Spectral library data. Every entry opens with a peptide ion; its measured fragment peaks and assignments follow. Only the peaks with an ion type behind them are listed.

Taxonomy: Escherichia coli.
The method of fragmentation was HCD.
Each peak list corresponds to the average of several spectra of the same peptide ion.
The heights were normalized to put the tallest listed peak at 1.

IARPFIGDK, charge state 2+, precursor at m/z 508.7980
84.081|0.435 = Imm-K-NH3,86.097|1.000 = Imm-L/I,88.040|0.032 = Imm-D,101.108|0.036 = Imm-K,112.088|0.040 = Imm-R-NH3,
120.081|0.115 = Imm-F,129.103|0.673 = y1-H2O,130.087|0.349 = y1-NH3,143.118|0.047 = int IG-CO,147.113|0.486 = y1,
157.134|0.074 = a2,171.113|0.033 = int IG,185.129|0.049 = b2,244.130|0.097 = y2-H2O,261.157|0.067 = int FI,
262.140|0.122 = y2,319.162|0.165 = y3,341.230|0.138 = b3,432.248|0.043 = y4,452.258|0.038 = y8++,
499.794|0.036 = precursor-H2O++,557.359|0.042 = a5,585.354|0.127 = b5,670.442|0.125 = a6,676.368|0.069 = y6,
698.438|0.095 = b6,870.487|0.245 = b8,886.477|0.033 = y8-NH3,903.505|0.056 = y8
Probability: 0.99

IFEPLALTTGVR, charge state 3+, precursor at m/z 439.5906
102.055|0.076 = Imm-E,120.081|0.784 = Imm-F,129.102|0.106 = int GV-CO,157.097|0.050 = int GV,158.092|0.103 = y1-NH3,
175.108|0.052 = int TT-CO,175.119|0.355 = y1,183.149|0.493 = int PL-CO,187.144|0.060 = int LT-CO,197.128|0.108 = int LT-H2O,
203.102|0.045 = int TT,209.092|0.073 = int EP-H2O,211.144|0.435 = int PL,215.139|0.086 = int LT,227.102|0.070 = int EP,
233.165|0.587 = a2,249.123|0.151 = int FE-CO,258.145|0.045 = int TGV,261.159|0.295 = b2,274.187|0.045 = y2,
277.118|0.143 = int FE,282.181|0.493 = int PLA,298.212|0.085 = int LAL,314.182|0.071 = y3-NH3,331.209|0.451 = y3,
374.171|0.074 = int FEP,390.202|0.110 = b3,395.265|0.147 = int PLAL,415.229|0.044 = y4-NH3,432.256|0.688 = y4,
487.255|0.112 = b4,515.293|0.046 = y5-H2O,533.304|1.000 = y5,600.338|0.067 = b5,628.377|0.121 = y6-H2O,
646.388|0.242 = y6,671.375|0.160 = b6,699.415|0.177 = y7-H2O,717.425|0.163 = y7,812.498|0.064 = y8-H2O,
909.550|0.053 = y9-H2O
Probability: 0.99